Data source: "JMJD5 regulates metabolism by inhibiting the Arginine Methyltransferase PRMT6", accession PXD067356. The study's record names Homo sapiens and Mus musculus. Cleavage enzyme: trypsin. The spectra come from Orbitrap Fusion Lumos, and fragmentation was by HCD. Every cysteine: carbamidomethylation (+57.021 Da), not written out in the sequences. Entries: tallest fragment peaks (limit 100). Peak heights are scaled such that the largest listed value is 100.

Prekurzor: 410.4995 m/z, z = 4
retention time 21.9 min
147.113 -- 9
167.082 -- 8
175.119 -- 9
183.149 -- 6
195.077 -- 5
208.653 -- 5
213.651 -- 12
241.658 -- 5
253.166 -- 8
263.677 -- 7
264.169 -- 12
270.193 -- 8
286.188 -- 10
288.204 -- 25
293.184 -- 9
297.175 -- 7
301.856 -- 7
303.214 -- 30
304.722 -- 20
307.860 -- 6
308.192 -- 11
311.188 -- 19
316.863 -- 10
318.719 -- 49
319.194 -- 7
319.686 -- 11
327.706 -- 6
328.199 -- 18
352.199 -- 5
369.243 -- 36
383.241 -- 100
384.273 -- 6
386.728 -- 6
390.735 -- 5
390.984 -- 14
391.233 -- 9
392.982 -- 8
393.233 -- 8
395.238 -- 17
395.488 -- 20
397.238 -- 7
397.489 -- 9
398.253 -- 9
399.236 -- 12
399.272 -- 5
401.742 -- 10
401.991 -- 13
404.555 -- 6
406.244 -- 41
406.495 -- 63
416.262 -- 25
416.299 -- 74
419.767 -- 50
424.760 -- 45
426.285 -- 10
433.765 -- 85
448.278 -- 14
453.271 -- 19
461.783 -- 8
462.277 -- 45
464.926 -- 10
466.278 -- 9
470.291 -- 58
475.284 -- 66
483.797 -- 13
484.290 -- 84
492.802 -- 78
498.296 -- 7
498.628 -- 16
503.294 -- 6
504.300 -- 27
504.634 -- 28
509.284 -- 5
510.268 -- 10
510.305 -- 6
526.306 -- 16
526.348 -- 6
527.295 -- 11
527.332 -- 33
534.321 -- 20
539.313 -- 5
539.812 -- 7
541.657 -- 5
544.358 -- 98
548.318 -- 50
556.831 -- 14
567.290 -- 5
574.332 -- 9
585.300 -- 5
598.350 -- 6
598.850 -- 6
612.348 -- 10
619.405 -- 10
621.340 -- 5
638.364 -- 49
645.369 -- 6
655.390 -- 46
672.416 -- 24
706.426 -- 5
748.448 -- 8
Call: RIRPLETTQQIRK (0.99)
Molecular formula: C70H127N25O20; Theoretical neutral mass: 1637.9689 Da; Mass error: -0.0 ppm; Backbone bonds with an ion: 11 of 12; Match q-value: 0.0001; Order not shown by the fragments: R1-I2
Marked peaks:
| m/z | ion |
|---|---|
| 147.113 | y1 |
| 303.214 | y2 |
| 416.299 | y3 |
| 208.653 | y3(2+) |
| 544.358 | y4 |
| 672.416 | y5 |
| 270.193 | b2 |
| 213.651 | b3(2+) |
| 175.119 | b4(3+) |
| 318.719 | b5(2+) |
| 383.241 | b6(2+) |
| 433.765 | b7(2+) |
| 484.290 | b8(2+) |
| 548.318 | b9(2+) |
| 612.348 | b10(2+) |
| 498.296 | b12(3+) |
| 286.188 | y2-NH3 |
| 399.272 | y3-NH3 |
| 526.348 | y4-H2O |
| 527.332 | y4-NH3 |
| 264.169 | y4-NH3(2+) |
| 655.390 | y5-NH3 |
| 328.199 | y5-NH3(2+) |
| 598.350 | y10-H2O(2+) |
| 253.166 | b2-NH3 |
| 619.405 | b5-NH3 |
| 748.448 | b6-NH3 |
| 424.760 | b7-H2O(2+) |
| 475.284 | b8-H2O(2+) |
| 539.313 | b9-H2O(2+) |
| 406.244 | parent-NH3(4+) |
| 398.253 | internal QIR |
| 406.495 | parent-NH3(4+) 13C |
| 598.850 | y10-H2O(2+) 13C |